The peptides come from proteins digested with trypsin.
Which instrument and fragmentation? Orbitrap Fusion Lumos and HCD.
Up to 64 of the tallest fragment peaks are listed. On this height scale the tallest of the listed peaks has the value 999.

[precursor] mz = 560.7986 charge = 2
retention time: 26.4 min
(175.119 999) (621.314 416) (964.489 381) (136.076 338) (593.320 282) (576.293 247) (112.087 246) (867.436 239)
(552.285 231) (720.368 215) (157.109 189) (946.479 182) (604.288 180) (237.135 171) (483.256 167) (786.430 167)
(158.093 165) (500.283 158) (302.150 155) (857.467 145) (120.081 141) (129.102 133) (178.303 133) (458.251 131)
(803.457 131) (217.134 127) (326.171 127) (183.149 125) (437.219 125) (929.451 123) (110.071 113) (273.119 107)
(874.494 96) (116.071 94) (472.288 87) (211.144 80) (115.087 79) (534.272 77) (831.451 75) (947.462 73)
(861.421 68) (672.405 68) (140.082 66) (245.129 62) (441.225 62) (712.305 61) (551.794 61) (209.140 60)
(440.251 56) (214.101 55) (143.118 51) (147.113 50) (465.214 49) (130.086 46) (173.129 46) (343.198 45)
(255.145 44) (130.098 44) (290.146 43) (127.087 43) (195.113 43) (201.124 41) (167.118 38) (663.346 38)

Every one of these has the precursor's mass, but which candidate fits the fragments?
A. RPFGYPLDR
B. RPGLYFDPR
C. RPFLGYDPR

Answer: A

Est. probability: 0.99
Explained peaks: 175.119 y_1, 621.314 b_5, 964.489 y_8, 136.076 immonium Y, 593.320 a_5, 112.087 immonium R-NH3, 867.436 y_7, 552.285 precursor-NH3++, 720.368 y_6, 157.109 y_1-H2O, 946.479 b_8, 604.288 b_5-NH3, 237.135 b_2-NH3, 483.256 y_4-NH3, 158.093 y_1-NH3, 500.283 y_4, 302.150 internal PFG, 120.081 immonium F, 458.251 b_4, 803.457 a_7, 217.134 internal PF-CO, 326.171 internal PLD, 183.149 internal PL-CO, 929.451 b_8-NH3, 273.119 y_2-NH3, 211.144 internal PL, 831.451 b_7, 947.462 y_8-NH3, 245.129 internal PF, 441.225 b_4-NH3, 551.794 precursor-H2O++, 465.214 internal PFGY, 290.146 y_2, 663.346 y_5